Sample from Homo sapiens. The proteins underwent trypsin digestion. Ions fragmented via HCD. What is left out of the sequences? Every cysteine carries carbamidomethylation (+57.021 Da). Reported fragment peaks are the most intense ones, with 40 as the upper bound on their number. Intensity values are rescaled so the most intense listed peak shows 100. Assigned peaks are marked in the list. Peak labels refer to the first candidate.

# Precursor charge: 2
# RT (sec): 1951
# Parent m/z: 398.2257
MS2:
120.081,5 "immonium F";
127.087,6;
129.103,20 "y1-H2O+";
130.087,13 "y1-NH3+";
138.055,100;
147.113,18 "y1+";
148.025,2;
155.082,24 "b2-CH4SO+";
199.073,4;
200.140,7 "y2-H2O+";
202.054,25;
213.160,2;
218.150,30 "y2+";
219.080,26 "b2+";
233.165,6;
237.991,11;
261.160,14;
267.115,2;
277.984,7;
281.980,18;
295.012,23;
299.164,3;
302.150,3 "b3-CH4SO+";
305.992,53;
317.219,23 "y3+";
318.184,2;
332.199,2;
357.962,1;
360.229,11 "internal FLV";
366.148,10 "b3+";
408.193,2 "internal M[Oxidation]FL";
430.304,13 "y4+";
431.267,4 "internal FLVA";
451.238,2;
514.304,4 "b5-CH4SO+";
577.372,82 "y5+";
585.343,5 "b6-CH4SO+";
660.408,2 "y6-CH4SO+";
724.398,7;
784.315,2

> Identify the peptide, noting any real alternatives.
AM[Oxidation]FLVAK
Assignment confidence: 0.99

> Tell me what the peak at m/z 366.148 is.
m/z 366.148 is assigned as b3+, that is, the first 3 residues (AMF), charge 1+.

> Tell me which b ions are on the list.
b2 and b3.

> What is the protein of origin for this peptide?
Anaphase-promoting complex subunit 5 (ANAPC5, Q9UJX4), residues 663 to 669.